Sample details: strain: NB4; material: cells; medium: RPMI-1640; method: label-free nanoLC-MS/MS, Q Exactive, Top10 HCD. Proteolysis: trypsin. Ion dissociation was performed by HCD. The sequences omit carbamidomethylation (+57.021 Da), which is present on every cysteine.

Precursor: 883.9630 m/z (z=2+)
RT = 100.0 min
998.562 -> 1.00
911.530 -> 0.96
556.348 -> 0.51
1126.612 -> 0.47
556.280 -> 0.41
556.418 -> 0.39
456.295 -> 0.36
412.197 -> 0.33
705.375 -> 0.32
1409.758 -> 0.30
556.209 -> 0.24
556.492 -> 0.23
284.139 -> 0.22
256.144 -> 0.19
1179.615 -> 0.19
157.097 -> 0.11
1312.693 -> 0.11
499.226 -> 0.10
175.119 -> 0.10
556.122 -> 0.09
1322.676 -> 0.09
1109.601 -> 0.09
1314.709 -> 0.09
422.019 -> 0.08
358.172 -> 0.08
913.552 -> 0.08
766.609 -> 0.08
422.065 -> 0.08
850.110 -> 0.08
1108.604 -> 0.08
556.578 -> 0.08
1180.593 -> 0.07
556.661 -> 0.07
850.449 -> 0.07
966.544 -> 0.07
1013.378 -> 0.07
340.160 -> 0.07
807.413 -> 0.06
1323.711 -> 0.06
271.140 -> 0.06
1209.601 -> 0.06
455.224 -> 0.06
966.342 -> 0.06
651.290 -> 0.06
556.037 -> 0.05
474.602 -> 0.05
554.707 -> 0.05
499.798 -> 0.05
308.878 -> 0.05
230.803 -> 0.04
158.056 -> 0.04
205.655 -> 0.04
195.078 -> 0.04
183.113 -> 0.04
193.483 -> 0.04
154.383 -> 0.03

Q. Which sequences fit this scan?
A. [+43.0058]-ISNPWQSPSGTLPALR
Conf.: 0.99

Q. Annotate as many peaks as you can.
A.
175.119 → y1
456.295 → y4
911.530 → y9
998.562 → y10
1126.612 → y11
1312.693 → y12
1409.758 → y13
705.375 → y13(2+)
157.097 → b1
358.172 → b3
455.224 → b4
1108.604 → y11-H2O
1109.601 → y11-NH3
340.160 → b3-H2O
256.144 → int. PW-CO
284.139 → int. PW
412.197 → int. PWQ
499.226 → int. PWQS

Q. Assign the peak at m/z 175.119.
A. The peak at m/z 175.119 comes from y1, that is, the last residue (R), charge 1+.

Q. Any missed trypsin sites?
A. No, none.

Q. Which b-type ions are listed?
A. b1, b3 and b4.

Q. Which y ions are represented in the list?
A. y1, y4, y9, y10, y11, y12 and y13.